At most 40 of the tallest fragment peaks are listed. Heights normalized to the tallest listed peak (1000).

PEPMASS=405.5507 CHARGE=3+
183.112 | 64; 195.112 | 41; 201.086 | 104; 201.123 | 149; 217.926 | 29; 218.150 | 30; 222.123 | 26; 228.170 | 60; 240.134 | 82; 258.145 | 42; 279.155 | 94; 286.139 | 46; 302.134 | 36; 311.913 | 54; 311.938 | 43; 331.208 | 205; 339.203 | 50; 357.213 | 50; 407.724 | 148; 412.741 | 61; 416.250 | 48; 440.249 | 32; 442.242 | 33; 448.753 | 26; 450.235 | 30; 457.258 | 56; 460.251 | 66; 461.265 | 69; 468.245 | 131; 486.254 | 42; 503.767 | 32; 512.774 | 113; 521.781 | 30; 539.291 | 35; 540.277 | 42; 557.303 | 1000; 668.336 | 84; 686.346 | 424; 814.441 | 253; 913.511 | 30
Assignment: TAEVKEPEGVR, confident
Modifications: none
Calculated mass: 1213.6303 Da
Share of listed intensity explained: 78%
Cleavages seen: 7 of 10
From protein: Fatty acid oxygenase-like protein (CTHT_0019380, G0S322)
Peak identities:
int. AE	201.086
int. VK	228.170
int. KE-H2O	240.134
int. KE	258.145
y5 2+	279.155
int. EGV	286.139
b3	302.134
y3	331.208
int. EVK-H2O	339.203
int. EVK	357.213
y7 2+	407.724
y4-H2O	442.242
y8 2+	457.258
y4	460.251
int. EVKE	486.254
y9-H2O 2+	512.774
y9 2+	521.781
y5-H2O	539.291
y5-NH3	540.277
y5	557.303
y6-H2O	668.336
y6	686.346
y7	814.441
y8	913.511

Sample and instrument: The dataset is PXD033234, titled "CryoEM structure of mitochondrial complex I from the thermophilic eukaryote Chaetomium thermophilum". Sample: Thermochaetoides thermophila. Digestion of the proteins employed trypsin. Fragment spectra were generated by HCD and measured on Orbitrap Fusion Lumos.